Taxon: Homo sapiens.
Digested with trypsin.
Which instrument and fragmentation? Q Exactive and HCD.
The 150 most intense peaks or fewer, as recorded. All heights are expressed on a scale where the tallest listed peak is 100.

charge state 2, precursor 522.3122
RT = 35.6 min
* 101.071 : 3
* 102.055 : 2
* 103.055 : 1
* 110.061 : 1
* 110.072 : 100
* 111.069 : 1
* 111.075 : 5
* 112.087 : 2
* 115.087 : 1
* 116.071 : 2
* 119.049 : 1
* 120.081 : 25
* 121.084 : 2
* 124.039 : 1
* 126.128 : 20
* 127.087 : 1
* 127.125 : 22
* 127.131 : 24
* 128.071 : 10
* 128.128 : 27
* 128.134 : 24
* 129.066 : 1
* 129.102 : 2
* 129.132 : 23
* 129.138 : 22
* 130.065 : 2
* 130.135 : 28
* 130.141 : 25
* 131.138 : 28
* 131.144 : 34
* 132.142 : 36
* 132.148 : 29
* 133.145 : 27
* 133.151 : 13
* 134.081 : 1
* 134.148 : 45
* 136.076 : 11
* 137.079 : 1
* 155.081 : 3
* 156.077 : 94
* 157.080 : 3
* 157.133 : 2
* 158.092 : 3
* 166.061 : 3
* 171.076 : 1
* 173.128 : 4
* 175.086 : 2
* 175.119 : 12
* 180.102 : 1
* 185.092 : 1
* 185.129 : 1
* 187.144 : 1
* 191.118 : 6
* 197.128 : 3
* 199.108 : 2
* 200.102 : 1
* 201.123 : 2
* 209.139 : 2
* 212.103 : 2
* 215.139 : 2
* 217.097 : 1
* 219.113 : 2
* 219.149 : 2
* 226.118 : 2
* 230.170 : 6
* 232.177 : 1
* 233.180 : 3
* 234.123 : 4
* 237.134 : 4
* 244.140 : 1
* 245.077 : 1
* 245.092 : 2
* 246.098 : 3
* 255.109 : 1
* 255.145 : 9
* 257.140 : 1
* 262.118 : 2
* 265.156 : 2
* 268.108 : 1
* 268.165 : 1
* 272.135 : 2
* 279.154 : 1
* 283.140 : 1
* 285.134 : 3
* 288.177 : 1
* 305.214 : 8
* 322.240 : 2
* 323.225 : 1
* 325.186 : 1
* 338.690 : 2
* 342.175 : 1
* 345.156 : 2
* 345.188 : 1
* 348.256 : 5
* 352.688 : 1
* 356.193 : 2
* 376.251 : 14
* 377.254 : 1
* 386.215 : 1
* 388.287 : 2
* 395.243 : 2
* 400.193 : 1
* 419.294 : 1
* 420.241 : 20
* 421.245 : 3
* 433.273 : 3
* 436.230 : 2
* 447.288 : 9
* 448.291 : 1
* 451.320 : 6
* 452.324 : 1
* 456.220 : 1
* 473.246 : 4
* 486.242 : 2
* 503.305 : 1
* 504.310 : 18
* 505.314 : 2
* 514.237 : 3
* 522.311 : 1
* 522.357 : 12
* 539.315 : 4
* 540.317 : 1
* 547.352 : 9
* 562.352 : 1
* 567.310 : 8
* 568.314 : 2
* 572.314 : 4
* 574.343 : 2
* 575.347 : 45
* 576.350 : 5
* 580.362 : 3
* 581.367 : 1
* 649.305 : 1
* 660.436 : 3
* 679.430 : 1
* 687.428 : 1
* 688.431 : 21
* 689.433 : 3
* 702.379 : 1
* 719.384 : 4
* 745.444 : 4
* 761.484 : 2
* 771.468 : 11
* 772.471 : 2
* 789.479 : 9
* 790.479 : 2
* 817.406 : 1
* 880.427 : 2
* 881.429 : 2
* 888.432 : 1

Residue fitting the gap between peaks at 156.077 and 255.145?
Gap 99.068: valine (V), residue mass 99.068.

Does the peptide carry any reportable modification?
Yes. Reportable: a TMTpro tag on the N-terminus.

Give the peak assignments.
156.077 is y1, 255.145 is y2, 356.193 is y3, 376.251 is b1, 447.288 is b2, 504.310 is b3, 575.347 is b4, 688.431 is b5, 789.479 is b6, 237.134 is y2-H2O, 771.468 is b6-H2O, 348.256 is a1, 419.294 is a2, 547.352 is a4, 660.436 is a5, 761.484 is a6, 522.311 is parent(2+), 101.071 is int. AG-CO, 129.066 is int. AG, 157.133 is int. AL-CO, 173.128 is int. TV-CO, 185.129 is int. AL, 187.144 is int. LT-CO, 197.128 is int. LT-H2O, 200.102 is int. AGA, 201.123 is int. TV, 215.139 is int. LT, 110.072 is imm H, 305.214 is whole tag, 126.128 is tag reporter, 127.125 is tag reporter, 127.131 is tag reporter, 128.128 is tag reporter, 128.134 is tag reporter, 129.132 is tag reporter, 129.138 is tag reporter, 130.135 is tag reporter, 130.141 is tag reporter, 131.138 is tag reporter, 131.144 is tag reporter, 132.142 is tag reporter, 132.148 is tag reporter, 133.145 is tag reporter, 133.151 is tag reporter, 134.148 is tag reporter, 111.075 is imm H M+1, 157.080 is y1 M+1, 377.254 is b1 M+1, 448.291 is b2 M+1, 505.314 is b3 M+1, 576.350 is b4 M+1, 689.433 is b5 M+1, 772.471 is b6-H2O M+1, 790.479 is b6 M+1

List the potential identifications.
#1 [+304.2071]-AAGALTVH (prob. 99%)

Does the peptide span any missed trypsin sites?
The peptide contains none.

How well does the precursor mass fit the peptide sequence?
Using the theoretical m/z of 522.3121, one obtains an error of +0.3 ppm.